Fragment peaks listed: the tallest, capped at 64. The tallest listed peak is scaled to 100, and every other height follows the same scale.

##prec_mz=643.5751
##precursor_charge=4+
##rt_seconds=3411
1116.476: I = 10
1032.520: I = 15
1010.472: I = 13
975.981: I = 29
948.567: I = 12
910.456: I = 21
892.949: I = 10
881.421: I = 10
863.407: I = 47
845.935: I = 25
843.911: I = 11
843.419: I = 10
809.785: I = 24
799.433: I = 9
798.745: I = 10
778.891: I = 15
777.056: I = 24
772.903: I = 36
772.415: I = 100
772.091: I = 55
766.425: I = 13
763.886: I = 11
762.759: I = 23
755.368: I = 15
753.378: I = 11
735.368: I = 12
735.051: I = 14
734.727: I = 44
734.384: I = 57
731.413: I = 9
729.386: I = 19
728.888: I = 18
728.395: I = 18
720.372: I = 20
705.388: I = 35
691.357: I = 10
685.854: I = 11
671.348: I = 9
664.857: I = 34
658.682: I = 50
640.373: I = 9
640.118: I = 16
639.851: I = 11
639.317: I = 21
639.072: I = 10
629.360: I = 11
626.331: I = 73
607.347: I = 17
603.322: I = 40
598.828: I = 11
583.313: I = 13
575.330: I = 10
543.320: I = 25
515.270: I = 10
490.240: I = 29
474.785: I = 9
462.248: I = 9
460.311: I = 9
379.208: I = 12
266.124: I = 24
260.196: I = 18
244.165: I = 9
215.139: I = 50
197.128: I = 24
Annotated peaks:
a2: 215.139
y2: 260.196
int(QH): 266.124
int(IAGH): 379.208
y8^2+: 474.785
b5-H2O: 490.240
y13^3+: 515.270
y9^2+: 543.320
y10-NH3^2+: 598.828
b6-H2O: 603.322
y10^2+: 607.347
parent-H2O^4+: 639.072
parent-NH3^4+: 639.317
y11^2+: 664.857
y12-NH3^2+: 720.372
y12^2+: 728.888
y12^2+ iso1: 729.386
y19^3+: 753.378
y13-NH3^2+: 763.886
y13^2+: 772.415
y20^3+: 777.056
y14^2+: 845.935
b8-H2O: 863.407
b8: 881.421
y15^2+: 910.456
y8: 948.567
y16^2+: 975.981
b9-H2O: 1010.472
y17^2+: 1032.520
Rank 1: EIAGHIMEFSQDQHGSRFIQLK - 99%
PTMs: none | Molecular formula: C113H175N33O34S | Calculated mass: 2570.2700 Da | Explained intensity: 49% | Backbone bonds with an ion: 13 of 21 | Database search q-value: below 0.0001 | Protein: Pumilio homolog 1 (Pum1, Q80U78) | Residues: 849-870 | Precursor neutral mass: 2570.271 Da

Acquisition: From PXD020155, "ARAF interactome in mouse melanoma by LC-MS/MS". organism=Mus musculus. Experimental condition: strain: NRAS-mutated mouse melanoma cells; material: cultured melanoma cells; medium: HAM F-12 with 10% fetal bovine serum; extract: anti-ARAF immunoprecipitation, on-bead tryptic digest. The digest was prepared with trypsin. These are HCD spectra acquired on Q Exactive HF-X.